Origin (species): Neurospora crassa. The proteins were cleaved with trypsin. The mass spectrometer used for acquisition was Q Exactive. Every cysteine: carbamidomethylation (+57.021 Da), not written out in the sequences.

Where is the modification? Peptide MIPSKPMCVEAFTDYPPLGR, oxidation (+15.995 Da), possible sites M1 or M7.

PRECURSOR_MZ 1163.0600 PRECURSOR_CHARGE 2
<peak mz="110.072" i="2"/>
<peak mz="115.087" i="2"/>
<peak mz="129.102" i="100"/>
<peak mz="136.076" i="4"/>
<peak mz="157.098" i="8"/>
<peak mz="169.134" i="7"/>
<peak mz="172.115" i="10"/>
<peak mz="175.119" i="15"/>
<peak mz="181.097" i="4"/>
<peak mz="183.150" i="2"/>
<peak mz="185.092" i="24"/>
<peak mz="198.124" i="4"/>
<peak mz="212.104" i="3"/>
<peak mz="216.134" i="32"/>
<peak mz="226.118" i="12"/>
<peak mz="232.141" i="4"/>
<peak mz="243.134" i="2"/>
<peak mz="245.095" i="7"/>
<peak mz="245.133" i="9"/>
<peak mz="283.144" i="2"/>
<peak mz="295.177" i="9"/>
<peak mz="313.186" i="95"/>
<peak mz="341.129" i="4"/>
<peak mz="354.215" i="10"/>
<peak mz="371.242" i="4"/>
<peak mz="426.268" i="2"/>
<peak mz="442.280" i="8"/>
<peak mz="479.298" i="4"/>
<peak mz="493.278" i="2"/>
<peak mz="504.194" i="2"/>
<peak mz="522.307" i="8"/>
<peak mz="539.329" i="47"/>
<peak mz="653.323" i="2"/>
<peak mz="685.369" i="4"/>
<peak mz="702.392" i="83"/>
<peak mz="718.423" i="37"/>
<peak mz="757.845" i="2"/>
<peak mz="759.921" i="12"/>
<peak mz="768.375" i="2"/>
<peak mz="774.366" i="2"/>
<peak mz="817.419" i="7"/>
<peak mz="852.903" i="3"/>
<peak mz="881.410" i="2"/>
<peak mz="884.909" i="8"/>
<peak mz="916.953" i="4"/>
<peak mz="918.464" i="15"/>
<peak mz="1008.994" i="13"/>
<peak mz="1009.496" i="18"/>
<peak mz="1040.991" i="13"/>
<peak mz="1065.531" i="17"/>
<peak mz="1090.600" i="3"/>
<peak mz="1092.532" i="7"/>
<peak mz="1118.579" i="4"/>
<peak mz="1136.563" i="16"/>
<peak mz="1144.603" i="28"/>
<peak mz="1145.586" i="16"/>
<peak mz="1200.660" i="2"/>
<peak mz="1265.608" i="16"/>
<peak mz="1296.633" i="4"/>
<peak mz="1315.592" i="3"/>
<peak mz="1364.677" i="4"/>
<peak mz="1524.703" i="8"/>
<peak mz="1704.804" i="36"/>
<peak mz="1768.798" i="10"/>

Modification at M7 explains b2 at 245.133, y15^2 at 884.909 and y18^2 at 1040.991; modification at M1 does not. The site turns out to be M7: MIPSKPM[+15.9949]CVEAFTDYPPLGR.

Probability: 0.99
What each peak is: {"y1": 175.12, "y2": 232.14, "y4": 442.28, "y5": 539.33, "y6": 702.39, "y7": 817.42, "y8": 918.46, "y9": 1065.53, "y10": 1136.56, "y11": 1265.61, "y12": 1364.68, "y13": 1524.70, "y15": 1768.80, "y15^2": 884.91, "y18^2": 1040.99, "b2": 245.13, "y5-NH3": 522.31, "y6-NH3": 685.37, "y10-H2O": 1118.58, "y15-CH4SO": 1704.80, "y15-CH4SO^2": 852.90, "y18-CH4SO^2": 1008.99, "int. PSK-H2O": 295.18, "int. PSK": 313.19, "int. IPSK": 426.27, "int. PM[+15.9949]CV": 504.19, "Imm-Y": 136.08, "y18-CH4SO^2 M+1": 1009.50}